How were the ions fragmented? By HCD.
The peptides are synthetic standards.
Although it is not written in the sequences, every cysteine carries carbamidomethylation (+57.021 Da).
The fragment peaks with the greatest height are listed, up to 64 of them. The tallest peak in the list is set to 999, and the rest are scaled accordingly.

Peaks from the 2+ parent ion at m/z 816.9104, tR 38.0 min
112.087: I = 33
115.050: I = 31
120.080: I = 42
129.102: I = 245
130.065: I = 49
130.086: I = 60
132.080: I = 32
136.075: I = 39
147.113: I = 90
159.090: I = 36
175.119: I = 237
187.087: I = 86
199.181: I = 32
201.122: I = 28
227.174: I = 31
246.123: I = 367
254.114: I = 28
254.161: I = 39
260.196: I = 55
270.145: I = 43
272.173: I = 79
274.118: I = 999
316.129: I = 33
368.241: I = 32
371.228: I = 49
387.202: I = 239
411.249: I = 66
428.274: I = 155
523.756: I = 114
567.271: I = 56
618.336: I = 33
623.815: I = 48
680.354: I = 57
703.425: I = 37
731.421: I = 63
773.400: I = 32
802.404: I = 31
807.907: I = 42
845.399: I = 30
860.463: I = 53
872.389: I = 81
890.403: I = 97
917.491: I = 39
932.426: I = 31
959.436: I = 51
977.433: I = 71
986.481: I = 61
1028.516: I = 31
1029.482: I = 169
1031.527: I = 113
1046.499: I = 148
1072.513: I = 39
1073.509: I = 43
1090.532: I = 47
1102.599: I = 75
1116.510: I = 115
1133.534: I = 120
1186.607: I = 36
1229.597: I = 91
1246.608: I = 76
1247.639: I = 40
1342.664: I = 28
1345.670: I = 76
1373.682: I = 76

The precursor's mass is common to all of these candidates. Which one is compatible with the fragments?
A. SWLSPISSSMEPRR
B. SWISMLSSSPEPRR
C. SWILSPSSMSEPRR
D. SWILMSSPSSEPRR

Result: C, SWILSPSSMSEPRR. The number of matched b and y ions is 8 for A, 8 for B, 12 for C and 10 for D.

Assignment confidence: 99%
Annotation: 112.09 imm R-NH3 | 159.09 imm W | 175.12 y1 | 199.18 IL-CO internal | 201.12 LS internal | 227.17 IL internal | 246.12 a2 | 254.16 PR internal | 274.12 b2 | 387.20 b3 | 411.25 y3-NH3 | 428.27 y3 | 523.76 y9++ | 567.27 y10++ | 623.82 y11++ | 680.35 y12++ | 773.40 y13++ | 807.91 parent-H2O++ | 845.40 y7-NH3 | 932.43 y8-NH3 | 1029.48 y9-NH3 | 1046.50 y9 | 1116.51 y10-NH3 | 1133.53 y10 | 1229.60 y11-NH3 | 1246.61 y11 | 1342.66 y12-NH3